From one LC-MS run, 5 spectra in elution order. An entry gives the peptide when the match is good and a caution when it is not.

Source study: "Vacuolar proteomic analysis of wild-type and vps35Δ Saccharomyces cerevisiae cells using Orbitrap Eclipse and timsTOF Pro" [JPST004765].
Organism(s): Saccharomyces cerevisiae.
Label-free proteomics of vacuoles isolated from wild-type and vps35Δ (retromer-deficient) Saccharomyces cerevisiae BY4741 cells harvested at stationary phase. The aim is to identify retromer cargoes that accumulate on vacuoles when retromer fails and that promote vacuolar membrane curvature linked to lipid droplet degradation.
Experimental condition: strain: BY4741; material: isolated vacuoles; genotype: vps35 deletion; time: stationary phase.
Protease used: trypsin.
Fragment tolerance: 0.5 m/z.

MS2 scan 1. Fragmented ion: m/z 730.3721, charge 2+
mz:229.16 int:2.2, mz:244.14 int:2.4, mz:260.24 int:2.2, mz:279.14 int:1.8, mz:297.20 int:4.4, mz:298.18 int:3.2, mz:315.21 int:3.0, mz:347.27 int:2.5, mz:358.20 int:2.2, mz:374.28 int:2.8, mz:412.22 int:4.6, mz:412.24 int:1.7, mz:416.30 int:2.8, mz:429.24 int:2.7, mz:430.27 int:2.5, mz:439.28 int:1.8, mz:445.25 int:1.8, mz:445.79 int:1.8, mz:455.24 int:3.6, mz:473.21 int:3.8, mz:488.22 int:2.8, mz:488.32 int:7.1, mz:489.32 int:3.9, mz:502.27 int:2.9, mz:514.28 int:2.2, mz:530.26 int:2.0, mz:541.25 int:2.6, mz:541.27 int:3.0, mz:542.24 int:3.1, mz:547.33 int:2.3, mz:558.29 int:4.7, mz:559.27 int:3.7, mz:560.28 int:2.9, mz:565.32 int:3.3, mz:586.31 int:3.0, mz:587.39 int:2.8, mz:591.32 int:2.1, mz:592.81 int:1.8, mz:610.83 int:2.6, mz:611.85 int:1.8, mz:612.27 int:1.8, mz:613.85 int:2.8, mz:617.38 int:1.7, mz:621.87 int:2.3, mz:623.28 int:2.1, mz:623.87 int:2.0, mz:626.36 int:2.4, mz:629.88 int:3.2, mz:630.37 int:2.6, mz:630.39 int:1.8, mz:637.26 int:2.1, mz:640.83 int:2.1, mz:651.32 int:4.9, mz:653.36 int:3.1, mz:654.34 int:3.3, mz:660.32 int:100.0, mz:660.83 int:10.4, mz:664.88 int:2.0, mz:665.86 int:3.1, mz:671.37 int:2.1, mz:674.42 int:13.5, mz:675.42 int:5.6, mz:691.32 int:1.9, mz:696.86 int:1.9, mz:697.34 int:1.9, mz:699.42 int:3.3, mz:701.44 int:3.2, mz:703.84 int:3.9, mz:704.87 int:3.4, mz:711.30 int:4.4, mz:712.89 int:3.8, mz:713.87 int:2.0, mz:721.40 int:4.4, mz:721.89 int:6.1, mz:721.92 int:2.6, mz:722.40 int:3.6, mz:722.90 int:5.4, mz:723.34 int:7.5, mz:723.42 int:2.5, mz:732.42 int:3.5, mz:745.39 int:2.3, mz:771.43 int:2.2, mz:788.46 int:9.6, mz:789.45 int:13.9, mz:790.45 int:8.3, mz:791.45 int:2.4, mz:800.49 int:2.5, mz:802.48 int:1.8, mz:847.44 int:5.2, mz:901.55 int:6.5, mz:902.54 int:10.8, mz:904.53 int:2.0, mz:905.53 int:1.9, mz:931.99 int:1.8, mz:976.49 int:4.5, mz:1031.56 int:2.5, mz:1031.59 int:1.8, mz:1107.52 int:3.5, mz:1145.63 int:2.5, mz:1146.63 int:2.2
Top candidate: NSINEIN[Deamidated]SVNNLK
Confidence: 90%
Observed mass: 1458.730 Da
Peak identities:
ion	m/z
y2	260.24
b3-H2O	297.20
b3	315.21
y3	374.28
b4-NH3	412.22
b4	429.24
y4	488.32
b5-NH3	541.27
b5	558.29
y5	587.39
b6-H2O	653.36
b6-NH3	654.34
b6	671.37
y6	674.42
y6 iso1	675.42
y7-H2O	771.43
y7	789.45
y7 iso1	790.45
y8	902.54
y9	1031.56
y10	1145.63
y10 iso1	1146.63

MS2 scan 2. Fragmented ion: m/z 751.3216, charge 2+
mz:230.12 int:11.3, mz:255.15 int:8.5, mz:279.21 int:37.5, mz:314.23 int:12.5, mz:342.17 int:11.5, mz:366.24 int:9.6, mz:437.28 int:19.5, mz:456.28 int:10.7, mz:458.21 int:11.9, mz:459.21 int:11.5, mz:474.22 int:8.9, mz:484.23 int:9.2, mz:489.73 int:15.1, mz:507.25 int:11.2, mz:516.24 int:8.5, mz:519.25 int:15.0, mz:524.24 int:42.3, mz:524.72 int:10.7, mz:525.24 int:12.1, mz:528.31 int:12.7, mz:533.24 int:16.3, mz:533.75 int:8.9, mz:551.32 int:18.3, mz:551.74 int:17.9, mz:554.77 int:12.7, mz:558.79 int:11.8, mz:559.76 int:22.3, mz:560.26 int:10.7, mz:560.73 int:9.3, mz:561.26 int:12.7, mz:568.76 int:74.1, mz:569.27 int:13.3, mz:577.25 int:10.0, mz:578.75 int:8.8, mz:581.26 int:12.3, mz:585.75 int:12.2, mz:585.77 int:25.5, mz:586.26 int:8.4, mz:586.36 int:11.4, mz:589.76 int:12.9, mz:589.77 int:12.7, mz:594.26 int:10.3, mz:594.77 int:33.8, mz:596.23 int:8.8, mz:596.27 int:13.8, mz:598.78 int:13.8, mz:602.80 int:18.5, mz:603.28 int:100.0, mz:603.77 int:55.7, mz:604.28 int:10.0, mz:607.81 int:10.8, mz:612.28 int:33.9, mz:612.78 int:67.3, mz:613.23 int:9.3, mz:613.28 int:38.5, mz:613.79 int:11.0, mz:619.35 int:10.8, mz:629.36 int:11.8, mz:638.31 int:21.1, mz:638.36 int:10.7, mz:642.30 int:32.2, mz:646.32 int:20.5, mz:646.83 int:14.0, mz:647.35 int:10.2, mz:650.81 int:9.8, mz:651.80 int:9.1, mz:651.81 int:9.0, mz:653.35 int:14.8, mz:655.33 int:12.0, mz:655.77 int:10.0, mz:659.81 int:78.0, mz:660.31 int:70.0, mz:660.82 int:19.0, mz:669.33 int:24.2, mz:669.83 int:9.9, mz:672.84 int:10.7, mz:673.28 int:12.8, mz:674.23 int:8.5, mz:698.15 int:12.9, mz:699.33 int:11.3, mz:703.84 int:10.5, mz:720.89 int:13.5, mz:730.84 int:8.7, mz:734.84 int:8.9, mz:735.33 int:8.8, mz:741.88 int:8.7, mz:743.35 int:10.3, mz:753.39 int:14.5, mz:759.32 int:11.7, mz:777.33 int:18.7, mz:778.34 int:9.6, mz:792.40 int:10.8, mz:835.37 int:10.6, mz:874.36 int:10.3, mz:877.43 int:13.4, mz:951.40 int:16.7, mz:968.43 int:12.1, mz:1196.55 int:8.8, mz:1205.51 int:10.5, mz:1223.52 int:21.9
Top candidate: SDDRESSSSNASLF
Confidence: 99%
Observed mass: 1500.629 Da
Peak identities:
ion	m/z
y2	279.21
y3	366.24
y4	437.28
b4-H2O	456.28
b4	474.22
y5	551.32
b11^2+	568.76
b5-NH3	586.26
b5	603.28
b12^2+	612.28
y6	638.31
b6-NH3	673.28
b7-H2O	759.32
b7	777.33
b7 iso1	778.34
b9	951.40
b12-H2O	1205.51
b12	1223.52

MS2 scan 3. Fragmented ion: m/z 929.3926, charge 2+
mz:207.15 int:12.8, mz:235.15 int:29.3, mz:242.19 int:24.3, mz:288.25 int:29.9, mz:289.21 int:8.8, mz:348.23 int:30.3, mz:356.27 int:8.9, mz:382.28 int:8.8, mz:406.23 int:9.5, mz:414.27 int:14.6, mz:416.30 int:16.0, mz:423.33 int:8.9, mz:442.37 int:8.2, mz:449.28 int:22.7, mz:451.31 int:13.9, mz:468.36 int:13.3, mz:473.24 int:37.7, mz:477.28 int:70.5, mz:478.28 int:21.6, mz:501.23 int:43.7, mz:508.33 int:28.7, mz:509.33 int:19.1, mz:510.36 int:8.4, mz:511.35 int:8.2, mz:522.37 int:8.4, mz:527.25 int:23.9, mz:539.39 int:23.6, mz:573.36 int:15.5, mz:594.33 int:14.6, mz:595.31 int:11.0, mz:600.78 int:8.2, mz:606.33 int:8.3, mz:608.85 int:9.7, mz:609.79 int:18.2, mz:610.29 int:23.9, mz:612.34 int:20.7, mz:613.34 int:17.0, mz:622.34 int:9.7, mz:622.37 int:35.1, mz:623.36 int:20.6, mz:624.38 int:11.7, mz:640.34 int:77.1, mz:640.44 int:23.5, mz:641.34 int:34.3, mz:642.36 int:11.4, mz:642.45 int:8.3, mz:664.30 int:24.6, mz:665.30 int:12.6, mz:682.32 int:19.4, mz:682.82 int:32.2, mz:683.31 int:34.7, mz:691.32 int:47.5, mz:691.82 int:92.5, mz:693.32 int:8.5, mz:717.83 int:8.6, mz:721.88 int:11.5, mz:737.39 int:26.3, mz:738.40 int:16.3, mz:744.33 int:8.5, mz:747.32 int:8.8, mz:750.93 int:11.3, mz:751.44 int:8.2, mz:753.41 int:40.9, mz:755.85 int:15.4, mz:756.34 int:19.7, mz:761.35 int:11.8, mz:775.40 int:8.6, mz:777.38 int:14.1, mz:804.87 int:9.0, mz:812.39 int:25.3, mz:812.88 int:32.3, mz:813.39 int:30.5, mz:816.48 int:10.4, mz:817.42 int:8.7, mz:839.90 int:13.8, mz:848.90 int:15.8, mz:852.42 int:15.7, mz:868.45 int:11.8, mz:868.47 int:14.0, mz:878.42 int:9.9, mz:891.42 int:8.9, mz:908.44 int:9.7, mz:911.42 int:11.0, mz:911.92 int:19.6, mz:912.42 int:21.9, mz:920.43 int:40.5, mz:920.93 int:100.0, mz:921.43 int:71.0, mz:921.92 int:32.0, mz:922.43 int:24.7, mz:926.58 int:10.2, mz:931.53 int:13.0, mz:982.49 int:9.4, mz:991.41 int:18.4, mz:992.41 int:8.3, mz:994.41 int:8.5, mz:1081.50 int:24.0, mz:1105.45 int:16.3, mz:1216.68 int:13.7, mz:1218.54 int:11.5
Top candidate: YAIEYLNDDDNGYIR + an aluminium ion in place of three protons (+23.958 Da) (site open)
Confidence: 90%
Observed mass: 1856.771 Da
Peak identities:
ion	m/z
a2	207.15
b2	235.15
y2	288.25
b3	348.23
a4	449.28
y3	451.31
b4	477.28
b4 iso1	478.28
y4	508.33
y10^2+	609.79
a5	612.34
y5	622.37
b5	640.34
y11^2+	691.32
y6	737.39
y6 iso1	738.40
b6	753.41
y12^2+	755.85
y13^2+	812.39
y7	852.42
parent-H2O^2+	920.43
y8	991.41
y8 iso1	992.41
y9	1105.45
y10	1218.54

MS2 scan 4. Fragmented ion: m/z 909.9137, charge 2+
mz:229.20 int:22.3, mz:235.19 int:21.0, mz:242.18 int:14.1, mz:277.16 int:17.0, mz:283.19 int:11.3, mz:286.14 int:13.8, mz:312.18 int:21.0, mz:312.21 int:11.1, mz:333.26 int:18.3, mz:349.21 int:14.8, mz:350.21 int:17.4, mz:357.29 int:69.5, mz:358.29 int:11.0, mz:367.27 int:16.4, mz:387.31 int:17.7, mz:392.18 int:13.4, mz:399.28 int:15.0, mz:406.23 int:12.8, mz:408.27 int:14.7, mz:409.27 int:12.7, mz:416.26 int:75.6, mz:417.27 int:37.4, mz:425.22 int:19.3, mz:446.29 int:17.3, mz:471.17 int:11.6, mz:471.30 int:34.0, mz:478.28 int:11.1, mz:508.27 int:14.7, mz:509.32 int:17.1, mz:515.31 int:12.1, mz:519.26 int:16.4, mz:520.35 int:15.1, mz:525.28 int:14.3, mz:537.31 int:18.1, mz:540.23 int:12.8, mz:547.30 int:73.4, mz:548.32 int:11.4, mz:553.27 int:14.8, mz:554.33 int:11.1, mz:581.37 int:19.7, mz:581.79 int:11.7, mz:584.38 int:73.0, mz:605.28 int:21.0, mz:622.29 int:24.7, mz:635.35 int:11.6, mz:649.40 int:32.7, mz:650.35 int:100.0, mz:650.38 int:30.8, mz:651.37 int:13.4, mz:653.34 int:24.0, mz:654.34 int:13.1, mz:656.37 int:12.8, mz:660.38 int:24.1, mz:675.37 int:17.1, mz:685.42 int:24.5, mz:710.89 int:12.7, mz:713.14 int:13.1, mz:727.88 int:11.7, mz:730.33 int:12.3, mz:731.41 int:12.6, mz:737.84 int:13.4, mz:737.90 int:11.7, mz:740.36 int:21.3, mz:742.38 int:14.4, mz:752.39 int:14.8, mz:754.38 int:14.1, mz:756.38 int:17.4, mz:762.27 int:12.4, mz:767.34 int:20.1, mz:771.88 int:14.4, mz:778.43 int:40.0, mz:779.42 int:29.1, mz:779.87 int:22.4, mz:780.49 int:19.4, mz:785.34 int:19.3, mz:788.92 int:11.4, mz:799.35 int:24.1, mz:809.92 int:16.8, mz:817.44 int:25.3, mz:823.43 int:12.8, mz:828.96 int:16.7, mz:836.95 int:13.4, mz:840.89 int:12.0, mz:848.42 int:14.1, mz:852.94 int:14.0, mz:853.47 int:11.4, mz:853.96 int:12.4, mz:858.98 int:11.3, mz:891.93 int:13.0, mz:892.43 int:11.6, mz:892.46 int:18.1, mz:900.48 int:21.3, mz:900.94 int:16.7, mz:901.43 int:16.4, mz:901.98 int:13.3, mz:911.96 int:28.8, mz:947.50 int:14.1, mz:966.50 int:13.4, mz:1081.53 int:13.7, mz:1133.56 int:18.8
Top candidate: IFFENSTSN[Deamidated]QPFGDSK
Confidence: 45%
Could also be: IFFEN[Deamidated]STSNQPFGDSK, 25%; IFFENSTSNQ[Deamidated]PFGDSK, 15%
Observed mass: 1817.813 Da
Peak identities, assuming the first:
ion	m/z
y3	349.21
y4	406.23
b3	408.27
a4	509.32
b4-H2O	519.26
b4	537.31
y5	553.27
y6	650.35
y7	778.43
parent-H2O^2+	900.94
y10	1081.53

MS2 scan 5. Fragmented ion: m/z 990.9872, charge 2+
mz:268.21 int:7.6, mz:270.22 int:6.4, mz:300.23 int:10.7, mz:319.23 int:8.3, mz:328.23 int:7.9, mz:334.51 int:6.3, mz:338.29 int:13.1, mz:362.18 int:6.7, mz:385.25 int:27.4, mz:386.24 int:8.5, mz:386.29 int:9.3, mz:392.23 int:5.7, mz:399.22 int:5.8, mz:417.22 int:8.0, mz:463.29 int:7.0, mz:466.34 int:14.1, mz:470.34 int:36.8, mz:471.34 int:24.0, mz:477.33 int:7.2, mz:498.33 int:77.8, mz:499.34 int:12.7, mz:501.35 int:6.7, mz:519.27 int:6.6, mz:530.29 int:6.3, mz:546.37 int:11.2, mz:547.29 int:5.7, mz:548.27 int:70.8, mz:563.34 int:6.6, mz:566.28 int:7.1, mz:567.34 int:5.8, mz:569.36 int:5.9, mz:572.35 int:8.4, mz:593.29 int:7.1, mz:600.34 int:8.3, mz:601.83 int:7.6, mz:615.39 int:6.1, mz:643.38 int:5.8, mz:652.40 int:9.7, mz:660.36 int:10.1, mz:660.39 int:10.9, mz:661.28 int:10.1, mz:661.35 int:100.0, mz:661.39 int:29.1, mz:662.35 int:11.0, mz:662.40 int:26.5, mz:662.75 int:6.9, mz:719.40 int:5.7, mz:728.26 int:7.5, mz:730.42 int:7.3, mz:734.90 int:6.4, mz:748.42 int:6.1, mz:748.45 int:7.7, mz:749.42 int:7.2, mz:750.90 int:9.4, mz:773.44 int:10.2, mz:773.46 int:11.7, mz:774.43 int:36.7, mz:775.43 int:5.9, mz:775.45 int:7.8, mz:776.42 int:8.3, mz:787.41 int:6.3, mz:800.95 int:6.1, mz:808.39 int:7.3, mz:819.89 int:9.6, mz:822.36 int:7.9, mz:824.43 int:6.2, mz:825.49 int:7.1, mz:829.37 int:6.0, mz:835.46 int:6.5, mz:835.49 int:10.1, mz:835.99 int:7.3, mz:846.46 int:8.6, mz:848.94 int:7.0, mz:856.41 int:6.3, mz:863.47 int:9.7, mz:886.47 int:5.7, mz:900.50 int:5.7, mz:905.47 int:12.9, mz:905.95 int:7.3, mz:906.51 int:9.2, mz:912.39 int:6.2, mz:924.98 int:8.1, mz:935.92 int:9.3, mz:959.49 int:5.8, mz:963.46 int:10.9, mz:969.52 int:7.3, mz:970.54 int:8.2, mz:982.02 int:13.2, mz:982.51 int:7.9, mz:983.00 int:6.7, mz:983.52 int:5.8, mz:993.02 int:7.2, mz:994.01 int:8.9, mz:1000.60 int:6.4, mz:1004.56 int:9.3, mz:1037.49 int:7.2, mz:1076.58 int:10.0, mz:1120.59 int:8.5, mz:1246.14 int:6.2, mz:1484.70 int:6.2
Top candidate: GIVDIYSNDVMIIDNN[Deamidated]GK
Confidence: 75%
Could also be: GIVDIYSNDVMIIDN[Deamidated]NGK, 10%
Observed mass: 1979.960 Da
Peak identities, assuming the first:
ion	m/z
b3	270.22
y3	319.23
b4	385.25
b4 iso1	386.24
a5	470.34
b5	498.33
b5 iso1	499.34
y5-H2O	530.29
y5	548.27
y6 or b6	661.35
b7-H2O	730.42
b7	748.45
y7	774.43
y7 iso1	775.43
y15^2+	856.41
y8	905.47
y16^2+	905.95
b9-H2O	959.49
parent-H2O^2+	982.02
y9	1004.56
b10	1076.58